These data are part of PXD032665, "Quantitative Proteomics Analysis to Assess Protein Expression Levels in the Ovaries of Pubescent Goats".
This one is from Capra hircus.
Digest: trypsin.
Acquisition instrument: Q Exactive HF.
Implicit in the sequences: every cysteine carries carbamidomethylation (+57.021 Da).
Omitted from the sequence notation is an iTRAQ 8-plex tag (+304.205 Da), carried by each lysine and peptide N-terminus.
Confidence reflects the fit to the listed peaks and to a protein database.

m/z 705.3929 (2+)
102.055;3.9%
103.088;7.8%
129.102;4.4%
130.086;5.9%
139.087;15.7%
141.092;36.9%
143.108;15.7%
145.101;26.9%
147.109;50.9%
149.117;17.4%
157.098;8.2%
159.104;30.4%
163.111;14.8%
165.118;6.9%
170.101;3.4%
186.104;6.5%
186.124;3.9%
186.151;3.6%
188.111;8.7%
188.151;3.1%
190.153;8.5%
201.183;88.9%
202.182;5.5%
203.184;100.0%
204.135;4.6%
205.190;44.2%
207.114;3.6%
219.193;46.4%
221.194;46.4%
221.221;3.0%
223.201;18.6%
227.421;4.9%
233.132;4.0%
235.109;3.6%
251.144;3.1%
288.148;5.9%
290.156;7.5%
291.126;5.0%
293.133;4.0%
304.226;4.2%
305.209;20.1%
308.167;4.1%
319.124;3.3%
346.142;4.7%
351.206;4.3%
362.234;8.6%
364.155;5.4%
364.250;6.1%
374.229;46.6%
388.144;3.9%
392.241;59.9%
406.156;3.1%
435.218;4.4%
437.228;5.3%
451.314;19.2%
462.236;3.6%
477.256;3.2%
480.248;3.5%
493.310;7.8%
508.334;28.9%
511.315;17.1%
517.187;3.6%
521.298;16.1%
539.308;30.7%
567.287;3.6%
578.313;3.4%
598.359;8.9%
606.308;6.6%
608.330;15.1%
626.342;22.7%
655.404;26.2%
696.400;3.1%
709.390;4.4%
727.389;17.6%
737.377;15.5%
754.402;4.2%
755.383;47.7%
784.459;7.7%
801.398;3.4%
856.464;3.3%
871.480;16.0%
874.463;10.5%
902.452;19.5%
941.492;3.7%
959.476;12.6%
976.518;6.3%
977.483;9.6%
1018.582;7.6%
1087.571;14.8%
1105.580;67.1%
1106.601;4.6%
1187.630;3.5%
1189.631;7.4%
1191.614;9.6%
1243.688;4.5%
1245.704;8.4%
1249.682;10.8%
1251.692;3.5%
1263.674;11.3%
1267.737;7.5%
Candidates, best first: {"SFSEFGK": "99%"}
PTMs: only the fixed ones | Monoisotopic mass: 1408.7812 Da | Precursor error: -7.0 ppm | Bonds covered: 6 of 6 | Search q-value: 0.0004 | Precursor neutral mass: 1408.771 Da | Residues the ladder does not order: none
Fragment assignments: y1 (451.314); y2 (508.334); y3 (655.404); y4 (784.459); y5 (871.480); b1 (392.241); b2 (539.308); b3 (626.342); b4 (755.383); b5 (902.452); b6 (959.476); b2-18 (521.298); b3-18 (608.330); b4-18 (737.377); a1 (364.250); a2 (511.315); a3 (598.359); a4 (727.389); prec-18^2 (696.400); immonium E (102.055); whole tag (305.209)